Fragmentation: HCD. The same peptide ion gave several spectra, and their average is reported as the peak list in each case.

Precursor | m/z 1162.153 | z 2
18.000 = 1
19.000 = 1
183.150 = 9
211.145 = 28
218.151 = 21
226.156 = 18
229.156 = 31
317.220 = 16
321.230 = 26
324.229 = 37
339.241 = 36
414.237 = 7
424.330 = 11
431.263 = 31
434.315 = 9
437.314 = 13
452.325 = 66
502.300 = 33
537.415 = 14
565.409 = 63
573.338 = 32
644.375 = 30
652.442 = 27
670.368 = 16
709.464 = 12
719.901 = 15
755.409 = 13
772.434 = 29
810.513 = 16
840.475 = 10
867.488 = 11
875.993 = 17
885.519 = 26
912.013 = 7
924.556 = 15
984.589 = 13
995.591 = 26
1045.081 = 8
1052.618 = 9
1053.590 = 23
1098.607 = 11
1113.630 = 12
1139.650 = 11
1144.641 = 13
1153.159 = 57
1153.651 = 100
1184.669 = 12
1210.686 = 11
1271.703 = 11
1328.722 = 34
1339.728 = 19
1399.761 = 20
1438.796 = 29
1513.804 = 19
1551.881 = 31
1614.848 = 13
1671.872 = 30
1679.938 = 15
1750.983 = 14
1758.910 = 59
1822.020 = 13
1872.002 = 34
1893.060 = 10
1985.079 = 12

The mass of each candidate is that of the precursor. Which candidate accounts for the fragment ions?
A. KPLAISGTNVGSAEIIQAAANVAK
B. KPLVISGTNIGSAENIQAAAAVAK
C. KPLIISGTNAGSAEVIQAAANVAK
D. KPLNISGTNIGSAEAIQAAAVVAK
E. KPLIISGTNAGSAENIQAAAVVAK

Choose C, KPLIISGTNAGSAEVIQAAANVAK. Matched b and y ions per candidate: 21 for A, 6 for B, 44 for C, 6 for D and 29 for E.

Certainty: secure, 99%
What each peak is: 183.150 is internal PL-CO, 211.145 is internal PL, 218.151 is y2, 226.156 is b2, 317.220 is y3, 321.230 is b3-H2O, 324.229 is internal PLI, 339.241 is b3, 414.237 is y4-NH3, 424.330 is a4, 431.263 is y4, 434.315 is b4-H2O, 437.314 is internal PLII, 452.325 is b4, 502.300 is y5, 537.415 is a5, 565.409 is b5, 573.338 is y6, 644.375 is y7, 652.442 is b6, 670.368 is b14^2, 709.464 is b7, 719.901 is b15^2, 755.409 is y8-NH3, 772.434 is y8, 810.513 is b8, 840.475 is b17^2, 875.993 is b18^2, 885.519 is y9, 924.556 is b9, 984.589 is y10, 995.591 is b10, 1045.081 is b22-NH3^2, 1052.618 is b11, 1053.590 is b22^2, 1113.630 is y11, 1139.650 is b12, 1153.159 is p-H2O^2, 1153.651 is p-NH3^2, 1184.669 is y12, 1210.686 is b13, 1271.703 is y13, 1328.722 is y14, 1339.728 is b14, 1399.761 is y15, 1438.796 is b15, 1513.804 is y16, 1551.881 is b16, 1614.848 is y17, 1671.872 is y18, 1679.938 is b17, 1750.983 is b18, 1758.910 is y19, 1822.020 is b19, 1872.002 is y20, 1893.060 is b20, 1985.079 is y21